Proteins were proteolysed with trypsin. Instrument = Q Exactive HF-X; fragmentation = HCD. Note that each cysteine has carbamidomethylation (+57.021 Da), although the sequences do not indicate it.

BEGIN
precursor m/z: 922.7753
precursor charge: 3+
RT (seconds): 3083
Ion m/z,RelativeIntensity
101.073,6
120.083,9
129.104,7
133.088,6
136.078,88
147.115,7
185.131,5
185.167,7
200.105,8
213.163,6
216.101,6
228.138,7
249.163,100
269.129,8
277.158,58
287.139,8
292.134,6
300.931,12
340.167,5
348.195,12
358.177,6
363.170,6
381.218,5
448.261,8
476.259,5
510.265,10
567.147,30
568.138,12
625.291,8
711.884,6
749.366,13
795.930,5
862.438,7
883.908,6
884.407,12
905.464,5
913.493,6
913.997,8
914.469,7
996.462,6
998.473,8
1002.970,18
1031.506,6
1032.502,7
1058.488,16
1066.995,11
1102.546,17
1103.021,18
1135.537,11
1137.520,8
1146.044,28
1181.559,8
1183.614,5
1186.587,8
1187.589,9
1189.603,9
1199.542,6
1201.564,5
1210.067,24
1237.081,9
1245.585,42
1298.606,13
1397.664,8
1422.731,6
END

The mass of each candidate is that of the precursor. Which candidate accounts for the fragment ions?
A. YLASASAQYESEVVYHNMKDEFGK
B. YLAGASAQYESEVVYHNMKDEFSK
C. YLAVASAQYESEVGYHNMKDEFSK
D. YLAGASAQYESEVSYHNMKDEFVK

YLAGASAQYESEVVYHNMKDEFSK, candidate B. Series b and y, matched ions: 5 for A, 16 for B, 12 for C and 10 for D.

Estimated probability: 99%
Interpreted peaks: 101.07 -> imm Q, 120.08 -> imm F, 129.10 -> y1-H2O, 136.08 -> imm Y, 147.12 -> y1, 185.13 -> internal LA, 200.11 -> internal AQ, 216.10 -> internal GAS, 249.16 -> a2, 269.13 -> internal SAQ-H2O, 277.16 -> b2, 287.14 -> internal SAQ, 292.13 -> internal QY, 348.20 -> b3, 358.18 -> internal ASAQ, 363.17 -> internal AQY, 381.22 -> y3, 448.26 -> a5, 476.26 -> b5, 510.27 -> y4, 625.29 -> y5, 998.47 -> y8, 1002.97 -> y16^2, 1058.49 -> y17-NH3^2, 1067.00 -> y17^2, 1135.54 -> y9, 1137.52 -> y19-NH3^2, 1146.04 -> y19^2, 1181.56 -> y20^2, 1201.56 -> y21-NH3^2, 1210.07 -> y21^2, 1237.08 -> y22-NH3^2, 1245.59 -> y22^2, 1298.61 -> y10, 1397.66 -> y11